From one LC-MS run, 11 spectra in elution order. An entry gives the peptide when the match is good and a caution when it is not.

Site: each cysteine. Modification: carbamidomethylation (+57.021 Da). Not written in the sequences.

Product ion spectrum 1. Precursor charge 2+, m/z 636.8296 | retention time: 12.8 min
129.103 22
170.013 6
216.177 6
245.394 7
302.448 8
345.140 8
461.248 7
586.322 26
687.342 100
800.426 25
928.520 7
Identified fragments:
ion	m/z
y(4)	461.25
y(6) +PE	687.34
y(7) +I	800.43
y(8) +K	928.52
b(3) +SEQ	345.14
b(5) +KI	586.32
Sequence: SEQKIPEATNR - 0.90
Mods: none
Monoisotopic mass: 1271.6470 Da
Precursor error: -1.8 ppm
Protein: Antithrombin-III (SERPINC1, P01008)
Position in protein: 68-78
Protein's organism: Homo sapiens

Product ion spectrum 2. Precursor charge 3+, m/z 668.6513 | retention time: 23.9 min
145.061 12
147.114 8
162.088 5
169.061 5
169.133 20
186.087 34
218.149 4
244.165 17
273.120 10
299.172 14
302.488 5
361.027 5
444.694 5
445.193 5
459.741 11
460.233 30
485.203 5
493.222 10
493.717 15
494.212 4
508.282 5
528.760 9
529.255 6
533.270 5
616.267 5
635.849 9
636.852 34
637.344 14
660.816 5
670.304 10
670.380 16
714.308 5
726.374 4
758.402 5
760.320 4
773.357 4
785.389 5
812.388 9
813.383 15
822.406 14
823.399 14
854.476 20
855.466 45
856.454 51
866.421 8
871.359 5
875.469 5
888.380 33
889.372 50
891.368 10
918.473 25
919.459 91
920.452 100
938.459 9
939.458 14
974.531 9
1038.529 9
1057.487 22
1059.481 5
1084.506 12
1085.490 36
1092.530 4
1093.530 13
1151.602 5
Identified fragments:
ion	m/z
y(1) +K	147.11
y(4) +M[+15.9949]TL	508.28
y(7) +GQQ[+0.9840]	822.41
y(8) +P	919.46
y(8)++	460.23
y(15)++	866.42
b(2) +SG	145.06
b(3) +Q	273.12
b(7)	760.32
b(8) +Q[+0.9840]	889.37
b(8)++	445.19
b(9)++ +P	493.72
b(10) +V	1085.49
y(7)-CH4SO	758.40
y(8)-CH4SO	855.47
b(8)-H2O	871.36
b(9)-NH3++	485.20
Sequence: SGQSEDRQ[+0.9840]PVPGQQ[+0.9840]M[+15.9949]TLK - 0.45; alternatively SGQSEDRQ[+0.9840]PVPGQ[+0.9840]QM[+15.9949]TLK - 0.40
The fragments leave the site open.
Protein: Complement C3 (C3, P01024)
Position in protein: 567-584
Protein's organism: Homo sapiens

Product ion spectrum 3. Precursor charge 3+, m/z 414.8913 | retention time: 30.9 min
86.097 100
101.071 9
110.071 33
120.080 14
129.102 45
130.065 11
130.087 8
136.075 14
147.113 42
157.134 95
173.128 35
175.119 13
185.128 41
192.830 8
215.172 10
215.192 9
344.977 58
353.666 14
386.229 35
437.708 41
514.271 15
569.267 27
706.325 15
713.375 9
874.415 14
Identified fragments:
ion	m/z
y(1) +R	175.12
y(5)	569.27
y(6) +H	706.33
y(6)++	353.67
y(8) +PA	874.42
y(8)++	437.71
b(2) +AL	185.13
a(2)	157.13
immonium L/I	86.10
immonium H	110.07
immonium Y	136.08
Sequence: ALALPAHSYSGR - 0.90
Mods: none
Monoisotopic mass: 1241.6517 Da
Precursor error: +0.3 ppm
Protein: Vitronectin (VTN, P04004)
Position in protein: 257-268
Protein's organism: Homo sapiens

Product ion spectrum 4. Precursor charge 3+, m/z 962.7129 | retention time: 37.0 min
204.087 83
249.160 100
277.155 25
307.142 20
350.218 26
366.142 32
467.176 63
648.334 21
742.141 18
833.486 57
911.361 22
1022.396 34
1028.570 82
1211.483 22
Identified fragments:
ion	m/z
y(2) +CK	307.14
y(3) +C	467.18
y(7)	911.36
y(10) +GDQ	1211.48
b(2) +YI	277.16
y(8)-NH3	1022.40
a(2)	249.16
Sequence: YISQM[+15.9949]KACDGIN[+0.9840]DCGDQSDELCCK at M+2 - 0.45; alternatively YISQ[+0.9840]M[+15.9949]KACDGINDCGDQSDELCCK at M+2 - 0.10; alternatively another sequence or form - 0.45

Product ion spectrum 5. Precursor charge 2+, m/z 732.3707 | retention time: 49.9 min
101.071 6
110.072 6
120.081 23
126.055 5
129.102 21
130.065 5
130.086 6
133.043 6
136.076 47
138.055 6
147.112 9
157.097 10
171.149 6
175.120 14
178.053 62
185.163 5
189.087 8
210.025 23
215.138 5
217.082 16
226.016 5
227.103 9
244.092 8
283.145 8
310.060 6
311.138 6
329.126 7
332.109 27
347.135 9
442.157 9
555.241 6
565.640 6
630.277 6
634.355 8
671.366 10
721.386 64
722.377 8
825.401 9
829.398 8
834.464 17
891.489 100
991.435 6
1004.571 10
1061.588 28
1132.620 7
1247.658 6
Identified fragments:
ion	m/z
y(1) +R	175.12
y(6)	634.36
y(7) +S	721.39
y(8) +I	834.46
y(9) +G	891.49
y(10) +L	1004.57
y(11) +G	1061.59
y(12) +A	1132.62
y(13) +D	1247.66
b(2) +SE	217.08
b(3) +D	332.11
b(7)	630.28
b(5)-H2O	442.16
b(6)-H2O	555.24
a(2)	189.09
internal DAG	244.09
Sequence: SEDAGLGISSTASLR - 0.99
Mods: none
Monoisotopic mass: 1462.7264 Da
Precursor error: +0.3 ppm

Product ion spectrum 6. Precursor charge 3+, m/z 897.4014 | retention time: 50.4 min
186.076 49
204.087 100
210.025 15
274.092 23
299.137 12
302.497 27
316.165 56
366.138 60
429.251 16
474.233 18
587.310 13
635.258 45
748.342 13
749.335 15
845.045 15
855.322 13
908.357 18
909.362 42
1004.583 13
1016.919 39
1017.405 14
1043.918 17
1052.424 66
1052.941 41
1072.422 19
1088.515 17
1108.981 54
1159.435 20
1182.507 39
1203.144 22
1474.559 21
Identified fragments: none made
Sequence: unassigned

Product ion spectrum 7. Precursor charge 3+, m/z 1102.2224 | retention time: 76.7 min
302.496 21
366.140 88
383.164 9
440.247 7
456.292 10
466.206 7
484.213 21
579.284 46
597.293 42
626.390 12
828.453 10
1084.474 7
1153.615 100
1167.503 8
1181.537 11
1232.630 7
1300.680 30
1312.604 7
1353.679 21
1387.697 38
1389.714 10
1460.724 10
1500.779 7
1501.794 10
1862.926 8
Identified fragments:
ion	m/z
y(4)	456.29
y(6) +VA	626.39
y(8) +SD	828.45
y(11) +PVE	1153.62
y(12) +F	1300.68
y(13) +S	1387.70
y(14) +L	1500.78
y(18)	1862.93
y(26)++	1353.68
y(28)++ +TL	1460.72
b(4)	383.16
b(5) +T	484.21
b(6) +L	597.29
b(12)	1181.54
b(13) +M	1312.60
b(5)-H2O	466.21
b(6)-H2O	579.28
y(14) isotope	1501.79
Sequence: SGTHTLPVESGDMKGSFALSFPVESDVAPIAR at M+2 - 0.90
Mods: none
Monoisotopic mass: 3301.6289 Da
Protein: Pregnancy zone protein (PZP, P20742)
Position in protein: 504-535
Protein's organism: Homo sapiens

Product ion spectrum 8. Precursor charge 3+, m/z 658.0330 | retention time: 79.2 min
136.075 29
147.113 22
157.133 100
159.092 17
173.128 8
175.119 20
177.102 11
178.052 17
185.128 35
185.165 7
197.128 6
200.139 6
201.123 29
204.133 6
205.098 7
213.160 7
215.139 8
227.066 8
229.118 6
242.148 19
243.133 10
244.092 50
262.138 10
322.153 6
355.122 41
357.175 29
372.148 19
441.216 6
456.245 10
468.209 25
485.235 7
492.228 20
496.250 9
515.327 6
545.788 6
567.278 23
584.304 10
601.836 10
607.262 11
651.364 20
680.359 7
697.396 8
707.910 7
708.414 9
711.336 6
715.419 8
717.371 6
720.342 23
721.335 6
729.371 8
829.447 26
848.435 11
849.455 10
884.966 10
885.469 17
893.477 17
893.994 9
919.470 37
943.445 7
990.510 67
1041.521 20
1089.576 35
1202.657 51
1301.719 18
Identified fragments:
ion	m/z
y(1) +K	147.11
y(2) +D	262.14
y(4) +TE	492.23
y(5) +D	607.26
y(6) +L	720.34
y(7) +K	848.44
y(8) +A	919.47
y(9) +A	990.51
y(10) +V	1089.58
y(11) +L	1202.66
y(11)++	601.84
y(12) +V	1301.72
y(12)++	651.36
y(13)++ +L	707.91
y(15)++ +DQ	829.45
y(16)++ +Q	893.48
b(2) +AL	185.13
y(16)-NH3++	884.97
a(2)	157.13
internal LV-CO	185.17
internal AK	200.14
internal LD-CO	201.12
internal LV	213.16
internal LD	229.12
internal LQ	242.15
internal QD	244.09
internal LQD	357.18
internal QDQ	372.15
internal DQLV	456.25
internal LQDQ	485.24
y(13)++ isotope	708.41
y(16)-NH3++ isotope	885.47
Sequence: ALQDQLVLVAAKLDTEDK at M+2 - 0.99
Mods: none
Monoisotopic mass: 1969.0732 Da
Protein: Angiotensinogen (AGT, P01019)
Position in protein: 74-91
Protein's organism: Homo sapiens

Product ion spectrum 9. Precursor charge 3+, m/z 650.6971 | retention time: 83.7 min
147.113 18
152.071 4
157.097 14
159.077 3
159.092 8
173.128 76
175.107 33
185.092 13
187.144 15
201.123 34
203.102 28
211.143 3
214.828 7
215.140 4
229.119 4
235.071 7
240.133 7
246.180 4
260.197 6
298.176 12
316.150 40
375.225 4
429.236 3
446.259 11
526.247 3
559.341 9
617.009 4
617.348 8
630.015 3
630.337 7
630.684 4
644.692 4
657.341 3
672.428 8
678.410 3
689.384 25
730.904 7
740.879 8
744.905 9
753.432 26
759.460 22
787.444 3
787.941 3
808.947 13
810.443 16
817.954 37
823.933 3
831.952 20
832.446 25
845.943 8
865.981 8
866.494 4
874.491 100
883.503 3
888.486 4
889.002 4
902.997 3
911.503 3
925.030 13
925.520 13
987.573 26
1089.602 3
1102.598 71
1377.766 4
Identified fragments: none made
Sequence: no confident match

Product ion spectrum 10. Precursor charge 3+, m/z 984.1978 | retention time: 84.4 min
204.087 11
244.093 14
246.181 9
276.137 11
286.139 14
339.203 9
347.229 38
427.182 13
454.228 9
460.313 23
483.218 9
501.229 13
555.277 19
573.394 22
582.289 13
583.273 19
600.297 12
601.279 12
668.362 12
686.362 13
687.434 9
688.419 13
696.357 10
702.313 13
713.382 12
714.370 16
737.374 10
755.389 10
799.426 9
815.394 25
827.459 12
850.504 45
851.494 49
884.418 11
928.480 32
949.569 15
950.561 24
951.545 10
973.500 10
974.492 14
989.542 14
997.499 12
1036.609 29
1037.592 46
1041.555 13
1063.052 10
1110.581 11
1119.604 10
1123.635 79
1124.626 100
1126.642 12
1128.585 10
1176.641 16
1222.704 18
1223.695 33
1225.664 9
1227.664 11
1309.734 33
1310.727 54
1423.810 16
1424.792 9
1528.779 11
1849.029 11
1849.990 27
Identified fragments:
ion	m/z
y(2) +VK	246.18
y(3) +T	347.23
y(4) +L	460.31
y(5) +L	573.39
y(6) +N[+0.9840]	688.42
y(7) +Y	851.49
y(8) +V	950.56
y(9) +S	1037.59
y(10) +S	1124.63
y(11) +V	1223.70
y(12) +S	1310.73
y(13) +L	1423.81
y(17)	1849.99
y(18)++ +K	989.54
y(19)++ +M[+15.9949]	1063.05
y(20)++ +L	1119.60
y(22)++ +VL	1225.66
b(3) +AVD	286.14
b(5) +QS	501.23
b(6) +V	600.30
b(7) +L	713.38
b(9) +LM[+15.9949]	973.50
y(20)-H2O++	1110.58
b(5)-H2O	483.22
b(6)-H2O	582.29
b(6)-NH3	583.27
b(7)-NH3	696.36
b(14)-H2O++	755.39
b(20)-H2O++	1041.56
internal DQ	244.09
internal M[+15.9949]K	276.14
internal PEAE	427.18
Sequence: AVDQSVLLM[+15.9949]KPEAELSVSSVYN[+0.9840]LLTVK - 0.55; alternatively another sequence or form - 0.45

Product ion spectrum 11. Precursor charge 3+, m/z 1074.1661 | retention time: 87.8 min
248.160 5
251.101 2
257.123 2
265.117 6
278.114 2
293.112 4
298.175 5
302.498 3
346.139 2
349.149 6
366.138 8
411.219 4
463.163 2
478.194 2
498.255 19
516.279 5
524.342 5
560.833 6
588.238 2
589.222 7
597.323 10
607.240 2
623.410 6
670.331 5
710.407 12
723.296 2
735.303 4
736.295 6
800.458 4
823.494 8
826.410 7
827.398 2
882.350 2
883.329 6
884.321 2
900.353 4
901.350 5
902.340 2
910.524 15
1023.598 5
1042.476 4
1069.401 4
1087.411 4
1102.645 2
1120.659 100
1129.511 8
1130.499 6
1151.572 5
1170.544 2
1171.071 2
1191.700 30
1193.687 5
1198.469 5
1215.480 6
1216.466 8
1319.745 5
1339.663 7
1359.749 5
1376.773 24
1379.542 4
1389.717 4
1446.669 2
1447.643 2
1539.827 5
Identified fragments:
ion	m/z
y(2) +TK	248.16
y(3) +Y	411.22
y(4) +S	498.26
y(5) +V	597.32
y(6) +L	710.41
y(7) +L	823.49
y(8) +S	910.52
y(9) +L	1023.60
y(10) +P	1120.66
y(10)++	560.83
y(11) +A	1191.70
y(12) +Q	1319.75
y(13) +G	1376.77
y(14) +Y	1539.83
b(2) +EY	293.11
b(4) +AN	478.19
b(5) +Q[+0.9840]	607.24
b(7) +FM[+15.9949]	901.35
b(8) +W	1087.41
b(9) +E	1216.47
b(10) +Y	1379.54
y(10)-H2O	1102.65
y(13)-NH3	1359.75
y(20)-H2O++	1151.57
b(3)-H2O	346.14
b(5)-H2O	589.22
b(6)-H2O	736.30
b(7)-H2O	883.33
b(7)-NH3	884.32
b(8)-H2O	1069.40
b(9)-H2O	1198.47
a(2)	265.12
internal YS	251.10
internal GQA	257.12
internal NY	278.11
internal PLS	298.18
internal YAN	349.15
internal M[+15.9949]WE	463.16
internal PLSLL	524.34
internal PLSLLV	623.41
Sequence: EYANQ[+0.9840]FM[+15.9949]WEYSTNYGQAPLSLLVSYTK - 0.75; alternatively EYAN[+0.9840]QFM[+15.9949]WEYSTNYGQAPLSLLVSYTK - 0.05; alternatively another sequence or form - 0.20
The fragments leave the site open.

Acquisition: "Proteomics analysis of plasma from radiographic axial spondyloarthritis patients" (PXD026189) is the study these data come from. Biological source: Homo sapiens. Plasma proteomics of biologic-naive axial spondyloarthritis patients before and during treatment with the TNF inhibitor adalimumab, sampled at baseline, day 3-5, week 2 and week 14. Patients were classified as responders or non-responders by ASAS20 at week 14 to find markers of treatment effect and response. Plasma depleted of six abundant proteins (Hu6 affinity cartridge), short SDS-PAGE migration, single band excised, trypsin digestion, label-free LC-MS/MS on Q Exactive HF. Recorded for this sample: material: depleted plasma; treatment: adalimumab; clinical group: axial spondyloarthritis, responder. Protein digestion was performed with trypsin. Acquisition instrument: Q Exactive HF.